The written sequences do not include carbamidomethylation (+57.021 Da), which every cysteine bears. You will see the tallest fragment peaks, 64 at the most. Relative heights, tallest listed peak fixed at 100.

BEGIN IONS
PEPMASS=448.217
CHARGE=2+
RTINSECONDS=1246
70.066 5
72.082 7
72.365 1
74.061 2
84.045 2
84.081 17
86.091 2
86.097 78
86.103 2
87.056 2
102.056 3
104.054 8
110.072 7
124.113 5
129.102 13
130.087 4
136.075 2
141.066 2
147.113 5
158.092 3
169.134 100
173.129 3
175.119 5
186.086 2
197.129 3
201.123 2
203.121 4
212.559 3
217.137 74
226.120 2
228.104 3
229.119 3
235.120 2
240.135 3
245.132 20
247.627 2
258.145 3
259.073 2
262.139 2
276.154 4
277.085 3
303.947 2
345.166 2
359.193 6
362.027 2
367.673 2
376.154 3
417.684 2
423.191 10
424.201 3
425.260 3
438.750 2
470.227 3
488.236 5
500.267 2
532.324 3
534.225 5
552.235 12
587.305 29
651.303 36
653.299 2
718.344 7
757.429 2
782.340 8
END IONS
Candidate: LMVEM(+15.99)EK (prob. 0.99)
Mods: oxidation on M5 | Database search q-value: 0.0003 | From protein: Creatine kinase M-type (Ckm, P07310) | Protein's organism: Mus musculus | Order not shown by the fragments: none
Assignments: 72.082 imm V, 84.045 imm E-H2O, 84.081 imm K-NH3, 86.097 imm L/I, 102.056 imm E, 104.054 imm M, 129.102 y1-H2O, 130.087 y1-NH3, 147.113 y1, 201.123 int(VE-CO), 217.137 a2, 229.119 int(VE), 245.132 b2, 258.145 y2-H2O, 259.073 int(EM(+15.99)-H2O), 276.154 y2, 277.085 int(EM(+15.99)), 359.193 y3-CH4SO, 376.154 int(VEM(+15.99)), 423.191 y3, 488.236 y4-CH4SO, 534.225 y4-H2O, 552.235 y4, 587.305 y5-CH4SO, 651.303 y5, 718.344 y6-CH4SO, 782.340 y6

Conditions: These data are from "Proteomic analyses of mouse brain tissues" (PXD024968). The sample was obtained from Mus musculus. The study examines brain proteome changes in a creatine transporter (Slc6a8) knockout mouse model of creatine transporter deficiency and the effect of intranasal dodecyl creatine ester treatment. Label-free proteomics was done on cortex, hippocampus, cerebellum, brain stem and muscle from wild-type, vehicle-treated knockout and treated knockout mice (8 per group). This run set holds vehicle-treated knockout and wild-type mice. Tissue proteins run briefly into an SDS-PAGE gel, single band excised, trypsin digested; label-free shotgun LC-MS/MS on a Q Exactive HF; Mascot search against mouse SwissProt. The proteins were cleaved with trypsin. The instrument was Q Exactive HF, and the fragmentation method was HCD.